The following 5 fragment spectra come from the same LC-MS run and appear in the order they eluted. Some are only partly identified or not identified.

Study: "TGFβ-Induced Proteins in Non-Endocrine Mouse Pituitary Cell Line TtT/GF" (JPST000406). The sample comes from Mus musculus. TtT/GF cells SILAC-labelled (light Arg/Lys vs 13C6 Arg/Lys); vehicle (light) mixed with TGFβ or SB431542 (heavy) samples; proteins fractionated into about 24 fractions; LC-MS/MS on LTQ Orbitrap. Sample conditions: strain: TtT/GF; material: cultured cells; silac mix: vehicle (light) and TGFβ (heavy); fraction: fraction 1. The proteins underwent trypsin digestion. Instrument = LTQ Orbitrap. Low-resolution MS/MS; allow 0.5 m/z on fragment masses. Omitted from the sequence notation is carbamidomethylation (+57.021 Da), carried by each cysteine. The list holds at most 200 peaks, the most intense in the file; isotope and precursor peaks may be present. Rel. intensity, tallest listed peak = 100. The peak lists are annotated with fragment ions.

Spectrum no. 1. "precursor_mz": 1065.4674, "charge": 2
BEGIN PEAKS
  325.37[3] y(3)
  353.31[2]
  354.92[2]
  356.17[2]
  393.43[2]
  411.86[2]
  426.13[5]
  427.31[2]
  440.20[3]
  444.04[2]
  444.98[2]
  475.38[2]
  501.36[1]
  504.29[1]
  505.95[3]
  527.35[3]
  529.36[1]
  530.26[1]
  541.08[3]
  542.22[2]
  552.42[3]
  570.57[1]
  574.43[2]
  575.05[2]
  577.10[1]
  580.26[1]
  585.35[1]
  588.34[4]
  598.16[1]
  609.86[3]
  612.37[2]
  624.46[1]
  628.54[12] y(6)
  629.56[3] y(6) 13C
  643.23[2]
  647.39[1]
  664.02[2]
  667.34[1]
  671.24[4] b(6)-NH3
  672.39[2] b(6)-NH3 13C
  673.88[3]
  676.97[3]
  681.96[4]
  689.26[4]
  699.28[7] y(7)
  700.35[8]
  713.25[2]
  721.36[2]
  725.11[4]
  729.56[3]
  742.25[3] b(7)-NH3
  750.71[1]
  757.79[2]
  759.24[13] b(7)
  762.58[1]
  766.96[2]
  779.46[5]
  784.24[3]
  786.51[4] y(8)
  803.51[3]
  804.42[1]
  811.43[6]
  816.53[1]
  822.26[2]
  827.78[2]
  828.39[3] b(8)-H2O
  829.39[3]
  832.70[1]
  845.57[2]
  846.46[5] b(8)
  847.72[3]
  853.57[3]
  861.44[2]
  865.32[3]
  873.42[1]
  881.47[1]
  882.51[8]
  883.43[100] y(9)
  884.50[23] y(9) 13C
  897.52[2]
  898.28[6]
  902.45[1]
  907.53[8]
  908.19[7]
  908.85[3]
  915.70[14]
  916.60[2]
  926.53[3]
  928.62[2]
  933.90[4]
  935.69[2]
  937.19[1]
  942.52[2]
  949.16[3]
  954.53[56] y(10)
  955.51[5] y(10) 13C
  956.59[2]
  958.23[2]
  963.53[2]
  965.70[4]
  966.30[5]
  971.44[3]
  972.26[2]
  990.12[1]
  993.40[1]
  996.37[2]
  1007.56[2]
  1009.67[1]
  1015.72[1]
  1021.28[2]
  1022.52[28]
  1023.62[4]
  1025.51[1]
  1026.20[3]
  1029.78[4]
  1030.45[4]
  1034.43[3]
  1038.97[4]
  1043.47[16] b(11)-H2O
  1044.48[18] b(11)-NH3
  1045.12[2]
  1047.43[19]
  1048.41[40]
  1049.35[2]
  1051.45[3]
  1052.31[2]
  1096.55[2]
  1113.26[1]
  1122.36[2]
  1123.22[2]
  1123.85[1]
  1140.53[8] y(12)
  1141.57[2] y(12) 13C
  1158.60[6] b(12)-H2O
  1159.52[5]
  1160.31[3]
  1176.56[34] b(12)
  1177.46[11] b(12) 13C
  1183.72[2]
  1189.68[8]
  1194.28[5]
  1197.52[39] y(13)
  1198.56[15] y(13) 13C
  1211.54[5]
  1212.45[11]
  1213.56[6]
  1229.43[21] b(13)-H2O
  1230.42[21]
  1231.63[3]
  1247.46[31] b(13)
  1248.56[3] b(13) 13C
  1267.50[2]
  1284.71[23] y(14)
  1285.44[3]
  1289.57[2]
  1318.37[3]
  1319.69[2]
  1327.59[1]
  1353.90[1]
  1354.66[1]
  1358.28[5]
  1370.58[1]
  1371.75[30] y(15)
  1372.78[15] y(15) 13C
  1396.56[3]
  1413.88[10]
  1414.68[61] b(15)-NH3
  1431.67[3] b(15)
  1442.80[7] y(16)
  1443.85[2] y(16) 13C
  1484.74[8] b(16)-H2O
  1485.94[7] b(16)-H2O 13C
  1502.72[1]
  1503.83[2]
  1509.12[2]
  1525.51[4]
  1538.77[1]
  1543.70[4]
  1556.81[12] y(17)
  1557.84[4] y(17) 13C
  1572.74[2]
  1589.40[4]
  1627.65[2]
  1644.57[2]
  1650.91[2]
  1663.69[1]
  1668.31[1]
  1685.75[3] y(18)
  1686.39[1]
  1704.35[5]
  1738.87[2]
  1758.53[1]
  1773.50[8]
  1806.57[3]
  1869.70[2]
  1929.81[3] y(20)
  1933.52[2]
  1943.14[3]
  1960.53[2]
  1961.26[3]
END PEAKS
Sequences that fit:
1) VTDEENASSGADAPSASDTTAK[Label:13C(6)] (99%)
Monoisotopic mass: 2128.9340 Da
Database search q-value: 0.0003
Organism: Mus musculus
Order taken from the database: V1-T2, D3-E4, A11-D12, S17-T19, T20-K22

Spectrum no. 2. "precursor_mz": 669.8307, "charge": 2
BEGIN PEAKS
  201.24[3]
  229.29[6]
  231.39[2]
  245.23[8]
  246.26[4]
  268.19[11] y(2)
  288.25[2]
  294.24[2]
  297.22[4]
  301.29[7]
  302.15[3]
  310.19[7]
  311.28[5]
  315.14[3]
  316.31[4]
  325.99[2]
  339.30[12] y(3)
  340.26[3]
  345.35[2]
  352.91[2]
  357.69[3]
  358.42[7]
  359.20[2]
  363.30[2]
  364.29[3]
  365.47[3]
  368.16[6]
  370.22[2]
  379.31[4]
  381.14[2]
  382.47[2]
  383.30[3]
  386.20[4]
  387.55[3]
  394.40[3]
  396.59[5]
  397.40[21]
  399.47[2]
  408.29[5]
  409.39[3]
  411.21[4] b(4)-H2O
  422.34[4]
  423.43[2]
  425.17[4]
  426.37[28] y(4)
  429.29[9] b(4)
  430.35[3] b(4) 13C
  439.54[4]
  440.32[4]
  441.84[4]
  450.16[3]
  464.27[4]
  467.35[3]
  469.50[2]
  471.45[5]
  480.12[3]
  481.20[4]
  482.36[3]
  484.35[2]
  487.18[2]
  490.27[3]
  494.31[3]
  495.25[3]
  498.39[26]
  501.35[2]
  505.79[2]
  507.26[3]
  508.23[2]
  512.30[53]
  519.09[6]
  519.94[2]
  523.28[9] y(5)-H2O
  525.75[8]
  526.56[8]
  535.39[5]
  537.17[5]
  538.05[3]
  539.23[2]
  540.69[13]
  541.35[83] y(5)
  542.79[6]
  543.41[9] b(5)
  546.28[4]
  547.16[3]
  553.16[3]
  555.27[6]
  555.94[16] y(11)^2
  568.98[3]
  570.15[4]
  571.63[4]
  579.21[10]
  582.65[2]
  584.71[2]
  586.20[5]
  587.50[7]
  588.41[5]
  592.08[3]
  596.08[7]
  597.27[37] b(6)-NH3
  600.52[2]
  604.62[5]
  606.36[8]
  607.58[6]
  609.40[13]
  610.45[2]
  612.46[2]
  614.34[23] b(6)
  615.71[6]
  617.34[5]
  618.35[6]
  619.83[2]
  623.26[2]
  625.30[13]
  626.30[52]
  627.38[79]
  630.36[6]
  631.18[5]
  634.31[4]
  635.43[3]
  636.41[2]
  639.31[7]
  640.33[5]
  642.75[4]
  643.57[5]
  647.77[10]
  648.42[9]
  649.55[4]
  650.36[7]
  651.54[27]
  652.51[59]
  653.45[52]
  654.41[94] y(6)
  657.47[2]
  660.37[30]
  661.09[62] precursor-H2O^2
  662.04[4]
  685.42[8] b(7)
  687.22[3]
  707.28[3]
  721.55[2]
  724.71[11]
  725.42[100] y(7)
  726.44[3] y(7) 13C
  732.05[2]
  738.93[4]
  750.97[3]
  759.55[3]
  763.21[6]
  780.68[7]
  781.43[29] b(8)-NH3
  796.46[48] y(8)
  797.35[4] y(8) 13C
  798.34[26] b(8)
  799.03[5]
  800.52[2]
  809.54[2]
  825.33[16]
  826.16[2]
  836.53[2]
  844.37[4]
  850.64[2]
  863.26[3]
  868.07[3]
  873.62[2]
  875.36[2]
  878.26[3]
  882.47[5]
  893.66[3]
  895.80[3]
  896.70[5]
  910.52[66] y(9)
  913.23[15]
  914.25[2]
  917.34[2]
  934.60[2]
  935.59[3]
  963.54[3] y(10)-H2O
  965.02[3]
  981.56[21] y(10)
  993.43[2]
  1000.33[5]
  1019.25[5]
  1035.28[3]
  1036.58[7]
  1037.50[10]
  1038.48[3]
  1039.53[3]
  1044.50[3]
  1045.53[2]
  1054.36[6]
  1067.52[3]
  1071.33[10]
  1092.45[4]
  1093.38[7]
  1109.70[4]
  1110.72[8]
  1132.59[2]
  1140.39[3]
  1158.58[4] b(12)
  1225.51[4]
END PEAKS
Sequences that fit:
1) LDEANAALDSASR[Label:13C(6)] (99%)
Monoisotopic mass: 1337.6519 Da
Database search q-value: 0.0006
Organism: Mus musculus
Order taken from the database: L1-D2

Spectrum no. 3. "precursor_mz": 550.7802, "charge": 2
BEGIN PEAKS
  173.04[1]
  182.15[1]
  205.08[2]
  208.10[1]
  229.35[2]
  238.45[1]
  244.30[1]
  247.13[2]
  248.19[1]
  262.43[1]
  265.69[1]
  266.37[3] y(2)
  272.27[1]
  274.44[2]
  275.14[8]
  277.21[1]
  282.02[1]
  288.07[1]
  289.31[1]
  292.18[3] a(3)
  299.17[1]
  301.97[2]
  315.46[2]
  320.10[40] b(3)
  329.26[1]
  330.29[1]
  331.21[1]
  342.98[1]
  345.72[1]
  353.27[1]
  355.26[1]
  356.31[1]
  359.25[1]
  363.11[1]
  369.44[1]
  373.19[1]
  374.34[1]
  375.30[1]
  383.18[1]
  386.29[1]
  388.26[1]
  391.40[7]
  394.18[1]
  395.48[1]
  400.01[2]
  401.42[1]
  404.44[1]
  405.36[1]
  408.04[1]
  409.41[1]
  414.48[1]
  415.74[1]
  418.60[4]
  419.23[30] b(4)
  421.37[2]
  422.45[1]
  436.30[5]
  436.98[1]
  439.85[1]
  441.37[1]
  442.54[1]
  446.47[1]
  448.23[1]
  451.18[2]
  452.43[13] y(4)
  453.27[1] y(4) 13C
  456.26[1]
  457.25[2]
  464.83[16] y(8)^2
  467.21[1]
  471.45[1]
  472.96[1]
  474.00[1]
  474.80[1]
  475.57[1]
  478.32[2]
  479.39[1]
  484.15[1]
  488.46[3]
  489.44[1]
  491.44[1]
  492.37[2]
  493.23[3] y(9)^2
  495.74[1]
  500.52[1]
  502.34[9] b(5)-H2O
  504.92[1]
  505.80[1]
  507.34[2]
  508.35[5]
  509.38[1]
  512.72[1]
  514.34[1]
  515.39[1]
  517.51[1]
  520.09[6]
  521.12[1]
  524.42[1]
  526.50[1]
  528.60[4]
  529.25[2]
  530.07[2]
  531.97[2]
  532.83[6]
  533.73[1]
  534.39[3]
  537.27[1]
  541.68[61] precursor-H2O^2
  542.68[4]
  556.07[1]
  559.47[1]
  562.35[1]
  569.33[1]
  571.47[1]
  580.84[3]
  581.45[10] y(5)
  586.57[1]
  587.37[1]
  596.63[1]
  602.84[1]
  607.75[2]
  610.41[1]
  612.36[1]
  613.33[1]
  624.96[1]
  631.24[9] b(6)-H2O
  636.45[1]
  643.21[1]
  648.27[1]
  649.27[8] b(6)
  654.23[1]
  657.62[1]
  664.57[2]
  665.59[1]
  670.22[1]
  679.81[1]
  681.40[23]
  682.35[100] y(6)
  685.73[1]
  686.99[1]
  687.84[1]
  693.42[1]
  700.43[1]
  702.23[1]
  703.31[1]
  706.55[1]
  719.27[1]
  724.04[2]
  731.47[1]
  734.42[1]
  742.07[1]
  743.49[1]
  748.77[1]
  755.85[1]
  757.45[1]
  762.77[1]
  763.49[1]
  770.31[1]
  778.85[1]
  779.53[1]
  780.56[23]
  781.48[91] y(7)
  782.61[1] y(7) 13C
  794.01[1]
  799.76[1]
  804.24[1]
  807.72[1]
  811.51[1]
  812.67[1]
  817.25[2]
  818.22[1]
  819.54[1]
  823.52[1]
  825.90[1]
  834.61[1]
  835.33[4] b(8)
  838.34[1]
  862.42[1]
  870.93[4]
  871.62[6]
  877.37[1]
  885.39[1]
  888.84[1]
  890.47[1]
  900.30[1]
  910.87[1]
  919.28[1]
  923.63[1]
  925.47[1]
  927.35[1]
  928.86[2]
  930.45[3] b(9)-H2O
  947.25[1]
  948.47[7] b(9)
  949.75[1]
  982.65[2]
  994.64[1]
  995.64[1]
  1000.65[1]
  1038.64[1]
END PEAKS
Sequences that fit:
1) DGFVTEGELK[Label:13C(6)] (99%)
Monoisotopic mass: 1099.5493 Da
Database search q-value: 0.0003
Organism: Mus musculus
Order taken from the database: G7-E8

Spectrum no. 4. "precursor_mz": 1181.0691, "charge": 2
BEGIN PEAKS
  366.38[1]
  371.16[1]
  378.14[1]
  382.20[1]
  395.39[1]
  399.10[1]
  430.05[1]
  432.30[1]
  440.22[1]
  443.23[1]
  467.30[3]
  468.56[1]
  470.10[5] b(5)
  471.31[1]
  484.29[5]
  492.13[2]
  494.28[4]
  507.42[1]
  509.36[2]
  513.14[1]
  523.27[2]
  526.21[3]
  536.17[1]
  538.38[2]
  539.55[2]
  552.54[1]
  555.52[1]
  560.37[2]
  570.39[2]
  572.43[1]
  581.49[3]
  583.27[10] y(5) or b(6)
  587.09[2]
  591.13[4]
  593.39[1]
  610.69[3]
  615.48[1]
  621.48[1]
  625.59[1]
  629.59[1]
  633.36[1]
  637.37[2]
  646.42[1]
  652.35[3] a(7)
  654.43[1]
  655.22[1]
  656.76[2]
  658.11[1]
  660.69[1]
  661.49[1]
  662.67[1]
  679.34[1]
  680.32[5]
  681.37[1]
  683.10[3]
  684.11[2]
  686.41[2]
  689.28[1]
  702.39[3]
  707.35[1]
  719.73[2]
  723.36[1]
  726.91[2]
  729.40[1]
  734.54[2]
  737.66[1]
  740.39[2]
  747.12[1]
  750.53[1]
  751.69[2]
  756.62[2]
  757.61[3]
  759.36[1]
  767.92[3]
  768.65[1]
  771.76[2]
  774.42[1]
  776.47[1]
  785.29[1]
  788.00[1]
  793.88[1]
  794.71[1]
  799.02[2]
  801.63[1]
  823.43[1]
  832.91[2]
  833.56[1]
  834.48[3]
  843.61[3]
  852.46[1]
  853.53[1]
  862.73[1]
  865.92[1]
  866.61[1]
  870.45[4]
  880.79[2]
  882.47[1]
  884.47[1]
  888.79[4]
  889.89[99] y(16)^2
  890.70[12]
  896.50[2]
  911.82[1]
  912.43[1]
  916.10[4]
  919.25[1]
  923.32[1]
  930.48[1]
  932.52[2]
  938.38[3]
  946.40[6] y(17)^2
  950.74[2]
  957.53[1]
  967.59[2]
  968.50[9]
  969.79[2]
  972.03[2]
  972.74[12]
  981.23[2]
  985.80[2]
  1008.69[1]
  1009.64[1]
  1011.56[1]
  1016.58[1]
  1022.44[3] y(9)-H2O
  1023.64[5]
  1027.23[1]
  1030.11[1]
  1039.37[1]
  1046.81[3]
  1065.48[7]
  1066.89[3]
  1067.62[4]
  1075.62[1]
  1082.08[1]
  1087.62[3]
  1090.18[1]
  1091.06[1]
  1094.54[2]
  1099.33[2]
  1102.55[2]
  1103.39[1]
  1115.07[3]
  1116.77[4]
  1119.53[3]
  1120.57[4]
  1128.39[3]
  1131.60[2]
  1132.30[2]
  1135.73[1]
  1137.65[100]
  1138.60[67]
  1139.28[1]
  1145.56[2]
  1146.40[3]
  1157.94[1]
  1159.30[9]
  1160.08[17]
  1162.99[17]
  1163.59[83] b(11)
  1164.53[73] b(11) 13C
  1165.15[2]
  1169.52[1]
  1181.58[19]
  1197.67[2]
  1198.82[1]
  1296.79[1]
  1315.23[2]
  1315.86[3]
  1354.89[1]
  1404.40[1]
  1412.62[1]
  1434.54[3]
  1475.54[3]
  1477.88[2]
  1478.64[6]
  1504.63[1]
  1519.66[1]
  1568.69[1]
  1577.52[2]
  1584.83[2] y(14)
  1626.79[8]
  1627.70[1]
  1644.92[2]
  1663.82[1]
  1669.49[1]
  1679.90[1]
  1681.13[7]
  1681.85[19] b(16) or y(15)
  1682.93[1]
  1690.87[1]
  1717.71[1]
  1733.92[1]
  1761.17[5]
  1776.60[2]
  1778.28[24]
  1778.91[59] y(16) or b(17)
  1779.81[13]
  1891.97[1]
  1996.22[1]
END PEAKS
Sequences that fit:
1) AIVDALPPPCESACSLPTDVDK[Label:13C(6)] (35%)

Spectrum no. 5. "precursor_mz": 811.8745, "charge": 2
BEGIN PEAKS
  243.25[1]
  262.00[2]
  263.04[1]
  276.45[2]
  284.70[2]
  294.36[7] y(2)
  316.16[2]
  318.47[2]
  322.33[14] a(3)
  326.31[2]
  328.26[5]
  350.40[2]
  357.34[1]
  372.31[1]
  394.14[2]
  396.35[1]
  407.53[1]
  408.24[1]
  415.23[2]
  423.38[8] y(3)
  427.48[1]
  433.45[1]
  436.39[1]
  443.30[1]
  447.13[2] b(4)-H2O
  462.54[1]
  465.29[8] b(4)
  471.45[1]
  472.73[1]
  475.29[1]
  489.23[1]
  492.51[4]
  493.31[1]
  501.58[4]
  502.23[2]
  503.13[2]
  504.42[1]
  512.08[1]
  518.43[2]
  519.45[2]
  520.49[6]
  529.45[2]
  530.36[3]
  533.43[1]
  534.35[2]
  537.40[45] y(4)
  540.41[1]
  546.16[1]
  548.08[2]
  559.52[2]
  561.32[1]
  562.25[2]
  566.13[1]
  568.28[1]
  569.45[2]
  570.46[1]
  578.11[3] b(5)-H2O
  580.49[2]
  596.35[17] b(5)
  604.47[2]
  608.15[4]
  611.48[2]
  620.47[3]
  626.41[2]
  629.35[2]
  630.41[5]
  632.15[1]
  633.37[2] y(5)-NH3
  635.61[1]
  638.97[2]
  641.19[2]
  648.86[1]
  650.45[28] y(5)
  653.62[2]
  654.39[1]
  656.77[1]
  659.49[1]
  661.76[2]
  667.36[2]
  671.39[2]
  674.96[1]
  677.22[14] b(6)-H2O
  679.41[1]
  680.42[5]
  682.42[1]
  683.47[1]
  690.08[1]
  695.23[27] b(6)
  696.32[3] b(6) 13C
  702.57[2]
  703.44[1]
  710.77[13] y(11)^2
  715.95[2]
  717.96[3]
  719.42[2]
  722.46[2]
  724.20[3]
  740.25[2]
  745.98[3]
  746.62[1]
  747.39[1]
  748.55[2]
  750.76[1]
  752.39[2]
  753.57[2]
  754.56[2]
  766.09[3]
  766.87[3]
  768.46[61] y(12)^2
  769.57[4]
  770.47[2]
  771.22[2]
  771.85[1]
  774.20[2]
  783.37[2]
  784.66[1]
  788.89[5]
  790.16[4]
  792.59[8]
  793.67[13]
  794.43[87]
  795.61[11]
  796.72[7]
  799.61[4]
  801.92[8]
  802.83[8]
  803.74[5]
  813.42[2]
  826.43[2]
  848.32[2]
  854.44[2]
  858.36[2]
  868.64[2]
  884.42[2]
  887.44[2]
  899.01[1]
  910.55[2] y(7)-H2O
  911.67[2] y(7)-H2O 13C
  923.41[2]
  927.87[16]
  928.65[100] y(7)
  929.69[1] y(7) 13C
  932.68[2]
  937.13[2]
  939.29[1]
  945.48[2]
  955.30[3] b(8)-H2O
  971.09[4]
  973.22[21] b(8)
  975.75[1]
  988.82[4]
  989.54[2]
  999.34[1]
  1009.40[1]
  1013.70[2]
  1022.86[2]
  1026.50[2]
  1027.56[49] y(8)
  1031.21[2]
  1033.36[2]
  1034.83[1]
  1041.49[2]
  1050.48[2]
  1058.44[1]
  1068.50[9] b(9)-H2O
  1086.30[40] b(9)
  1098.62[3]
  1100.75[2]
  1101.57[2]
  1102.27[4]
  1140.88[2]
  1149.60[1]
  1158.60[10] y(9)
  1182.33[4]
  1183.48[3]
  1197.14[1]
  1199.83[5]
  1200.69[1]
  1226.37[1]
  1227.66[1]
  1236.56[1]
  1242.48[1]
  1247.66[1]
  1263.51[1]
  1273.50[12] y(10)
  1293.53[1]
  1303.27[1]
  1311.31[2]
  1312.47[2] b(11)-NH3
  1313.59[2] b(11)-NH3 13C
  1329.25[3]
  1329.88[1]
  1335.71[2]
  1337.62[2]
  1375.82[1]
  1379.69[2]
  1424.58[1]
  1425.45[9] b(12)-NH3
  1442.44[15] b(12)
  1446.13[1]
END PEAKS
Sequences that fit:
1) SDFDMVDYLNELR[Label:13C(6)] (99%)
Monoisotopic mass: 1621.7390 Da
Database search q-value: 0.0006
Organism: Mus musculus
Order taken from the database: D7-Y8